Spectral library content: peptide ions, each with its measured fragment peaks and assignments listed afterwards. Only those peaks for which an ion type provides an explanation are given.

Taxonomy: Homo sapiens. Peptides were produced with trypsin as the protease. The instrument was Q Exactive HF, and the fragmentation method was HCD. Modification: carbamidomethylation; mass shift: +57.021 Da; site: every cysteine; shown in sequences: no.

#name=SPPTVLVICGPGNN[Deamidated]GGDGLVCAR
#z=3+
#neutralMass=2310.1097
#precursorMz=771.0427
175.118 : 33 y1,
185.092 : 25 b2,
185.165 : 13 int VL-CO,
213.159 : 13 int VL,
246.156 : 15 y2,
269.124 : 19 int PGN,
278.150 : 14 int PPT-H2O,
296.160 : 15 int PPT,
395.227 : 21 int PPTV,
406.186 : 58 y3,
464.248 : 21 b5-H2O,
505.254 : 58 y4,
508.312 : 18 int PPTVL,
577.335 : 25 b6-H2O,
595.345 : 46 b6,
607.380 : 14 int PPTVLV,
618.340 : 13 y5,
635.780 : 17 y13-NH3 2+,
644.290 : 52 y13 2+,
664.293 : 13 y14-NH3 2+,
672.801 : 27 y14 2+,
675.360 : 81 y6,
694.413 : 80 b7,
752.817 : 17 y15 2+,
789.486 : 12 b8-H2O,
790.388 : 13 y7,
807.501 : 31 b8,
847.407 : 41 y8,
904.429 : 100 y9,
1002.434 : 13 y10-NH3,
1019.456 : 79 y10,
1024.546 : 15 b10,
1133.494 : 18 y11,
1287.573 : 16 y13,
1344.596 : 23 y14
Estimated probability: 0.98